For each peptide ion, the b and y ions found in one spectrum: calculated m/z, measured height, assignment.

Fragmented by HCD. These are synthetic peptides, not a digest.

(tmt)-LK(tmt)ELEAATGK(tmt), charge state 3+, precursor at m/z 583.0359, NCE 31
267.6761 40 y3²⁺
343.2543 110 b1
350.7597 100 b2²⁺
376.2757 120 y1
415.2810 549 b3²⁺
433.2972 380 y2
471.8231 380 b4²⁺
534.3448 549 y3
536.3444 999 b5²⁺
571.8629 709 b6²⁺
605.3820 380 y4
607.3815 559 b7²⁺
657.9053 210 b8²⁺
676.4191 360 y5
702.9268 100 y9²⁺
805.4617 150 y6
829.5547 10 b3
918.5458 70 y7
942.6389 20 b4
1047.5884 20 y8
1071.6814 20 b5

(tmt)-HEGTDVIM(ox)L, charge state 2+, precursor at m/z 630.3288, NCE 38
279.1373 260 y2
327.6741 20 b4²⁺
367.2291 90 b1
385.1875 999 b5²⁺
392.2214 30 y3
434.7217 300 b6²⁺
491.2638 20 b7²⁺
496.2717 80 b2
553.2932 30 b3
654.3409 40 b4
769.3678 659 b5
868.4362 380 b6
981.5203 90 b7

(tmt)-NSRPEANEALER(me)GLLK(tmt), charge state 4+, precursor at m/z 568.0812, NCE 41
294.1768 470 b3²⁺
342.7032 40 b4²⁺
344.2131 400 b1
376.2757 999 y1
407.2245 360 b5²⁺
415.2947 330 y5²⁺
431.2452 340 b2
442.7430 60 b6²⁺
489.3598 889 y2
499.7645 240 b7²⁺
536.3580 110 y7²⁺
564.2858 629 b8²⁺
571.8766 420 y8²⁺
587.3463 60 b3
599.8043 799 b9²⁺
602.4438 210 y3
636.3979 160 y9²⁺
656.3464 340 b10²⁺
659.4653 759 y4
684.3990 50 b4
693.4193 240 y10²⁺
720.8677 310 b11²⁺
728.9379 210 y11²⁺
793.4592 80 y12²⁺
841.9855 160 y13²⁺

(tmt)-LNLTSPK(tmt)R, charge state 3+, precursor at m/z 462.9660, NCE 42
175.1190 999 y1
315.2184 110 y3²⁺
343.2543 529 b1
358.7345 90 y4²⁺
409.2583 110 y5²⁺
465.8003 90 y6²⁺
522.8218 350 y7²⁺
570.3813 599 b3
629.4296 100 y3
671.4290 260 b4
716.4617 70 y4
758.4610 190 b5
817.5093 130 y5
1044.6364 100 y7

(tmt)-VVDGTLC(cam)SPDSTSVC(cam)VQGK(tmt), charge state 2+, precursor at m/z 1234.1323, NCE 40
329.2386 749 b1
376.2757 310 y1
428.3070 340 b2
433.2972 490 y2
543.3340 999 b3
561.3558 380 y3
600.3555 200 b4
660.4242 230 y4
701.4031 440 b5
814.4872 240 b6
820.4548 400 y5
919.5233 120 y6
974.5178 230 b7
1006.5553 160 y7
1061.5498 180 b8
1107.6029 80 y8
1194.6350 160 y9
1273.6295 90 b10
1309.6620 40 y10
1406.7147 140 y11
1493.7467 60 y12
1548.7413 30 b13
1653.7773 30 y13

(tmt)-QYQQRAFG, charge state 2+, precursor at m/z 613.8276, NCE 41
223.1077 250 y2
358.2288 999 b1
450.2459 120 y4
467.2588 290 b5²⁺
521.2921 889 b2
578.3045 150 y5
649.3507 959 b3
706.3631 160 y6
777.4092 440 b4
869.4265 450 y7

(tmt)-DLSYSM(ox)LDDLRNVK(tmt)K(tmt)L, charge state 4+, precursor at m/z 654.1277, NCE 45
132.1019 20 y1
345.1971 999 b1
405.9482 150 y6³⁺
423.8125 140 y3²⁺
443.6429 969 y7³⁺
458.2812 490 b2
473.3467 110 y4²⁺
481.9852 180 y8³⁺
489.3598 210 y2
530.3682 320 y5²⁺
545.3132 809 b3
558.0222 40 y10³⁺
608.4187 50 y6²⁺
664.9608 210 y7²⁺
708.3766 300 b4
722.4742 80 y8²⁺
779.9877 40 y9²⁺
795.4086 260 b5
836.5297 30 y10²⁺
846.6177 30 y3
1059.7290 50 y5